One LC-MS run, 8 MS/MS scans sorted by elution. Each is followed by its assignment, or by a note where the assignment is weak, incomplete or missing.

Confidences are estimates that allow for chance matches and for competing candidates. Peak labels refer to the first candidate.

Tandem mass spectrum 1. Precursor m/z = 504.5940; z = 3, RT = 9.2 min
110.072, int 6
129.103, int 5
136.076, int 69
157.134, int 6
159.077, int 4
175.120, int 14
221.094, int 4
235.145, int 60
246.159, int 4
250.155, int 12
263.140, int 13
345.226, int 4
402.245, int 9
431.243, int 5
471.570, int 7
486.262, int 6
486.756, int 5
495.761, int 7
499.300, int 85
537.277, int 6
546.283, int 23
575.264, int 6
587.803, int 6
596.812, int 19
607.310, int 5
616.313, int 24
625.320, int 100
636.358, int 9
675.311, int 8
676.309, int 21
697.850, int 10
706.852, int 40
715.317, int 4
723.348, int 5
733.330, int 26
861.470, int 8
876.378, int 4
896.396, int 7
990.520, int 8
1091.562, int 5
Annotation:
y1: 175.120
y2: 246.159
y3: 345.226
y4: 402.245
y5: 499.300
y5++: 250.155
y6: 636.358
y8: 861.470
y8++: 431.243
y9: 990.520
y9++: 495.761
y10: 1091.562
y10++: 546.283
y11++: 596.812
y12++: 625.320
y13++: 706.852
y13+++: 471.570
b2: 263.140
y9-H2O++: 486.756
y10-H2O++: 537.277
y11-H2O++: 587.803
y12-H2O++: 616.313
y13-H2O++: 697.850
b11-H2O++: 575.264
a2: 235.145
int. GT: 159.077
int. YG: 221.094
H immonium: 110.072
Y immonium: 136.076
Possible sequences:
1. VYGTTED[Dehydrated]KHPGVAR [good]
Calculated monoisotopic mass: 1510.7528 Da; Precursor mass error: +4.8 ppm; Backbone bonds with an ion: 12 of 13; Observed mass: 1510.760 Da

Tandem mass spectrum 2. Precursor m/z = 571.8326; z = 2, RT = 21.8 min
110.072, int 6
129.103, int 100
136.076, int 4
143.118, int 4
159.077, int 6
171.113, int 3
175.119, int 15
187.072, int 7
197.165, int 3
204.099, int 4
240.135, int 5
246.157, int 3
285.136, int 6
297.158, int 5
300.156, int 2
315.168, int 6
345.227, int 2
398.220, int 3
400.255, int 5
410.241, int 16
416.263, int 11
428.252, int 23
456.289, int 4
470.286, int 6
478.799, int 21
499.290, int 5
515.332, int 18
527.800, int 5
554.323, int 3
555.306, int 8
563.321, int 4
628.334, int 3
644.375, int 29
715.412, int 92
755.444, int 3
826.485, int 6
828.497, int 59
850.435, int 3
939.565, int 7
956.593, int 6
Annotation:
y1: 175.119
y2: 246.157
y3: 345.227
y4: 416.263
y5: 515.332
y6: 644.375
y7: 715.412
y8: 828.497
y9: 956.593
y9++: 478.799
b2: 187.072
b3: 315.168
b4: 428.252
b5: 499.290
b6: 628.334
y9-NH3: 939.565
y9-NH3++: 470.286
b3-H2O: 297.158
b4-H2O: 410.241
a2: 159.077
a4: 400.255
precursor-NH3++: 563.321
int. VA-CO: 143.118
int. VA: 171.113
int. AEV: 300.156
Possible sequences:
1. GEKLAEVAVAR [firm]
Calculated monoisotopic mass: 1141.6455 Da; Precursor mass error: +4.5 ppm; Backbone bonds with an ion: 9 of 10; Observed mass: 1141.651 Da

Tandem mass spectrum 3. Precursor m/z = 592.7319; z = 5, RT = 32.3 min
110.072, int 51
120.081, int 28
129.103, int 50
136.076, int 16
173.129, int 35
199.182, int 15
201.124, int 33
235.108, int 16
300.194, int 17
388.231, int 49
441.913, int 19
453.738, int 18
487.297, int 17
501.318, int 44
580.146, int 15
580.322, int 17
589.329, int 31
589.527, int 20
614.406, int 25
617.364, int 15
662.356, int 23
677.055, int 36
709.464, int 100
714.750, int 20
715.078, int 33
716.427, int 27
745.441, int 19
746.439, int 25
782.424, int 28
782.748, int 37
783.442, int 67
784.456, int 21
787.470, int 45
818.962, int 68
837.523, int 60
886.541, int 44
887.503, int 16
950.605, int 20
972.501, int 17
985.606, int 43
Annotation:
y3: 388.231
y4: 501.318
y5: 614.406
y14++: 783.442
y15++: 818.962
y16++: 887.503
y19+++: 677.055
y20+++: 714.750
b15++: 782.424
H immonium: 110.072
y20+++ isotope: 715.078
Possible sequences:
1. PM[Oxidation]TITEKILAAHAGLDRVEPGQLINVR as its M+1 isotope [good]
Calculated monoisotopic mass: 2957.6121 Da; Backbone bonds with an ion: 9 of 26; Observed mass: 2958.623 Da (M+1 peak)

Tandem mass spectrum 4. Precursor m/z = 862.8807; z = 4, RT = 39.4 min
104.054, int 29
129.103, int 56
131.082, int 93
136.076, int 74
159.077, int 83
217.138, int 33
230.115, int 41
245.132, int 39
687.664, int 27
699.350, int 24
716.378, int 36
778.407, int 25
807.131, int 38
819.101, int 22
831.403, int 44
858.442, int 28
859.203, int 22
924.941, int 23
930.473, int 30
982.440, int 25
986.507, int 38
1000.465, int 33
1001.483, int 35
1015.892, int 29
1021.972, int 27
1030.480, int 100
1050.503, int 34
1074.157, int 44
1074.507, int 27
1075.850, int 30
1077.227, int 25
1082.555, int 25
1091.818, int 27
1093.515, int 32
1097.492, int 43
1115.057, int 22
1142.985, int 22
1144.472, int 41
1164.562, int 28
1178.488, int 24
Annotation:
y6: 716.378
y7: 831.403
y8: 930.473
y18++: 1030.480
y29+++: 1097.492
b2: 159.077
b3: 230.115
b11: 1144.472
b22++: 1178.488
y1-H2O: 129.103
y6-NH3: 699.350
y18-NH3++: 1021.972
a2: 131.082
M immonium: 104.054
Y immonium: 136.076
Possible sequences:
1. SAAANAEHNYDMNPDNLYIAAAYVDQGPTWK with a calcium ion in place of two protons (+37.947 Da) (unlocalised) [tentative]
Observed mass: 3447.494 Da

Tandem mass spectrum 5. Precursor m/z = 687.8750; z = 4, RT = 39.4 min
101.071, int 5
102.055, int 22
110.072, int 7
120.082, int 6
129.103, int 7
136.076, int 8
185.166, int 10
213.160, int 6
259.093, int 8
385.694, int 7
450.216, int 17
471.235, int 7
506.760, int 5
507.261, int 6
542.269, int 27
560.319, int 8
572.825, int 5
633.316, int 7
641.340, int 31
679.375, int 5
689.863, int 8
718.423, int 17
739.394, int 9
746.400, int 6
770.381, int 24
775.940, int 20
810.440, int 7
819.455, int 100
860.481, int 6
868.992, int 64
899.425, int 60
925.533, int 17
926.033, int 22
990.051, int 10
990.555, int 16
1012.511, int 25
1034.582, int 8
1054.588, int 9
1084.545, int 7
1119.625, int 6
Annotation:
y14++: 819.455
y15++: 868.992
y16++: 925.533
y17++: 990.051
b4: 471.235
b5: 542.269
b6: 641.340
b7: 770.381
b7++: 385.694
b8: 899.425
b8++: 450.216
b9: 1012.511
b9++: 506.760
y1-H2O: 129.103
y15-NH3++: 860.481
int. LV-CO: 185.166
int. LV: 213.160
int. EE: 259.093
Q immonium: 101.071
E immonium: 102.055
b9++ isotope: 507.261
y16++ isotope: 926.033
y17++ isotope: 990.555
Possible sequences:
1. ARQDAVEELVNDS[Dehydrated]LARQELQQLLK [speculative]
2. ARQDAVEELVND[Dehydrated]SLARQELQQLLK [speculative]
3. ARQDAVEELVNDSLARQE[Dehydrated]LQQLLK [speculative]
Observed mass: 2747.471 Da

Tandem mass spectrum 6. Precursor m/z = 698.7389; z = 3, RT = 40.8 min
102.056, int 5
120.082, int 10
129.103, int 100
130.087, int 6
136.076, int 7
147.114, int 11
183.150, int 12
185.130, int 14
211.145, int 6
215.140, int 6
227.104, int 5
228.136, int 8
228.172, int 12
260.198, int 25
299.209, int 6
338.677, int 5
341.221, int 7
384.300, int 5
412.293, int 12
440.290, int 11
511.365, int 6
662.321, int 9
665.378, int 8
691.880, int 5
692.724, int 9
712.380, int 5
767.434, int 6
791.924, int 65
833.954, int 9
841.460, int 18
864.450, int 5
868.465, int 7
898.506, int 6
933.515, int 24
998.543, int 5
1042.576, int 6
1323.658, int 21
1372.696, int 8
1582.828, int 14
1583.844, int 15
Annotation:
y1: 147.114
y2: 260.198
y11: 1372.696
y13: 1582.828
y13++: 791.924
y14++: 841.460
y16++: 933.515
y17+++: 665.378
b2: 228.172
b3: 299.209
b4: 412.293
b5: 511.365
y1-H2O: 129.103
y1-NH3: 130.087
b2-NH3: 211.145
a4: 384.300
precursor-NH3+++: 692.724
int. AL: 185.130
E immonium: 102.056
Y immonium: 136.076
y13 isotope: 1583.844
Possible sequences:
1. VKALVPLAEMYRYAIDLK as its M+1 isotope [good]
Calculated monoisotopic mass: 2092.1755 Da; Backbone bonds with an ion: 8 of 17; Observed mass: 2093.195 Da (M+1 peak)

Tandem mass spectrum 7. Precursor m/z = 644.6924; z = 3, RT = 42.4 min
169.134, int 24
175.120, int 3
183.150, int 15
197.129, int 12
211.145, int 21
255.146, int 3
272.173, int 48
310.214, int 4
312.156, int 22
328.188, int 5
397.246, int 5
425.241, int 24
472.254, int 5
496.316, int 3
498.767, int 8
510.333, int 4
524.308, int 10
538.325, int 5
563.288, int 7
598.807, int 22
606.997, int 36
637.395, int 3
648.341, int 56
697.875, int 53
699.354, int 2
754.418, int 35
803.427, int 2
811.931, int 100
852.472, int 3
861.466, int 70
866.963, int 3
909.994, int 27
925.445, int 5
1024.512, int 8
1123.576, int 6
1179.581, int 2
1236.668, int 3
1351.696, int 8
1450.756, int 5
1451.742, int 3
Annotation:
y1: 175.120
y2: 272.173
y4: 472.254
y9++: 498.767
y10++: 563.288
y11++: 598.807
y12++: 648.341
y13++: 697.875
y14++: 754.418
y15++: 811.931
y16++: 861.466
y17++: 909.994
y17+++: 606.997
b2: 211.145
b3: 310.214
b4: 425.241
b5: 538.325
b6: 637.395
y2-NH3: 255.146
y11-NH3: 1179.581
a2: 183.150
a4: 397.246
a5: 510.333
int. PV-CO: 169.134
int. PV: 197.129
int. PVD: 312.156
int. VDL: 328.188
int. PVDLV: 524.308
Possible sequences:
1. LPVDLVVAEAARPEAEPR [firm]
Calculated monoisotopic mass: 1931.0476 Da; Precursor mass error: +4.0 ppm; Backbone bonds with an ion: 12 of 17; Observed mass: 1931.055 Da

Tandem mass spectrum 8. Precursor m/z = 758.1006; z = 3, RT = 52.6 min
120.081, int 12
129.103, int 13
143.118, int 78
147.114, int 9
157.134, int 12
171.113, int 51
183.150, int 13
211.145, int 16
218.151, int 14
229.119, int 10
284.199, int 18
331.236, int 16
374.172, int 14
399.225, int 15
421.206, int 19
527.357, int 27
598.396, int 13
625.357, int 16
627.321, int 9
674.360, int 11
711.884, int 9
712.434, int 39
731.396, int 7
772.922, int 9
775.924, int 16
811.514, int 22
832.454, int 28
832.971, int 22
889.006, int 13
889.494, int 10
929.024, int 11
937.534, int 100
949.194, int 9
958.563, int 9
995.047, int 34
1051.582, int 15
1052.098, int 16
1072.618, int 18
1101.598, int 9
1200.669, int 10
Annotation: none
Possible sequences: unassigned
Observed mass: 2271.280 Da

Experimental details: The analysed material came from Desulfofundulus sp. TPOSR. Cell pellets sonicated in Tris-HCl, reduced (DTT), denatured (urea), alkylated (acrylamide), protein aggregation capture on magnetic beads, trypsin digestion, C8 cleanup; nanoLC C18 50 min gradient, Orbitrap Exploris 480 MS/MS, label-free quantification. Experimental condition: strain: TPOSR (DSM 110707); genome: GCF_011393055.1; material: cells; treatment: lactate (20 mM) as electron donor; time: mid-exponential phase. The digest was prepared with trypsin. Spectra from Orbitrap Exploris 480, fragmentation method HCD.